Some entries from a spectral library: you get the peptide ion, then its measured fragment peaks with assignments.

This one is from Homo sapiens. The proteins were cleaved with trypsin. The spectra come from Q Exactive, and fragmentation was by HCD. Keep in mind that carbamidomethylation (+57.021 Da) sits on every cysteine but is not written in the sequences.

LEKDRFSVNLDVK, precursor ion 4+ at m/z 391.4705
* 129.103[65%] <y1-H2O>
* 130.087[47%] <y1-NH3>
* 147.113[85%] <y1>
* 149.024[36%]
* 183.114[12%]
* 187.109[25%] <SV internal>
* 215.140[45%] <a2>
* 228.172[11%] <y2-H2O>
* 229.119[9%] <LD internal>
* 243.135[23%] <b2>
* 246.182[100%] <y2>
* 310.513[14%]
* 316.517[30%]
* 353.208[12%]
* 361.209[57%] <y3>
* 381.219[8%]
* 386.549[17%]
* 408.722[28%]
* 415.730[9%]
* 417.728[38%]
* 424.226[15%]
* 429.728[19%] <b7-H2O^2>
* 438.734[30%] <b7^2>
* 465.266[10%]
* 474.271[57%]
* 479.265[10%] <b8-H2O^2>
* 488.272[21%] <b8^2>
* 488.764[13%]
* 522.779[11%]
* 545.290[44%] <b9^2>
* 571.311[14%] <y5-NH3>
* 588.336[14%] <y5>
* 634.334[17%]
* 719.350[11%]
* 733.402[17%]
* 745.366[8%]
* 763.372[13%]
* 847.445[22%]
* 862.446[12%]
* 976.496[9%]
Match confidence: confident, 99%

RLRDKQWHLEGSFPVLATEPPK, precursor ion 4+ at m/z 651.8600
* 129.103[8%] <y1-H2O>
* 136.076[6%]
* 169.134[24%] <PV-CO internal>
* 197.129[15%] <PV internal>
* 222.656[5%]
* 244.166[20%] <y2>
* 271.165[26%] <b4^2>
* 323.209[6%] <y3-H2O>
* 341.220[100%] <y3>
* 426.295[6%] <b3>
* 444.306[9%]
* 476.281[16%] <y9^2>
* 496.934[11%]
* 497.268[12%]
* 502.938[13%] <b12^3>
* 536.626[9%]
* 541.323[17%] <b4>
* 542.629[19%]
* 542.962[21%]
* 545.956[10%]
* 551.960[16%] <b13^3>
* 560.812[7%] <b8^2>
* 571.311[16%] <y5>
* 584.312[17%] <b14^3>
* 617.351[11%] <b9^2>
* 642.348[39%] <y6>
* 682.381[6%]
* 744.897[21%] <b12-H2O^2>
* 753.901[11%] <b12^2>
* 755.432[56%] <y7>
* 804.436[7%]
* 804.932[8%]
* 813.439[38%]
* 818.430[10%] <b13-H2O^2>
* 827.436[49%] <b13^2>
* 854.502[16%] <y8>
* 911.501[12%]
* 925.498[15%] <b15^2>
* 925.998[19%] <b15^2 iso1>
* 951.555[24%] <y9>
Match confidence: confident, 99%

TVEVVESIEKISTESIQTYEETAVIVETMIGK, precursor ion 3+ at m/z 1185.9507
* 129.103[16%] <y1-H2O>
* 173.129[61%] <a2>
* 201.124[55%] <b2>
* 204.135[59%] <y2>
* 212.104[15%]
* 229.119[29%] <VE internal>
* 293.114[14%] <YE internal>
* 300.120[14%]
* 312.157[15%] <b3-H2O>
* 317.220[35%] <y3>
* 330.167[73%] <b3>
* 429.236[56%] <b4>
* 448.260[28%] <y4>
* 528.306[31%] <b5>
* 549.308[44%] <y5>
* 657.347[14%] <b6>
* 678.348[44%] <y6>
* 744.387[14%] <b7>
* 777.419[70%] <y7>
* 839.453[37%] <b8-H2O>
* 888.478[14%]
* 890.502[100%] <y8>
* 986.509[14%] <b9>
* 987.517[16%] <b18^2>
* 989.574[73%] <y9>
* 1060.607[47%] <y10>
* 1061.597[26%]
* 1161.656[47%] <y11>
* 1227.693[62%] <b11>
* 1228.676[52%]
* 1290.699[43%] <y12>
* 1314.704[28%] <b12>
* 1315.712[32%] <b12 iso1>
* 1419.747[59%] <y13>
* 1544.807[15%] <b14>
* 1582.791[46%] <y14>
* 1584.783[14%]
* 1684.855[16%]
* 1811.923[25%] <y16>
* 1813.942[26%]
Match confidence: confident, 99%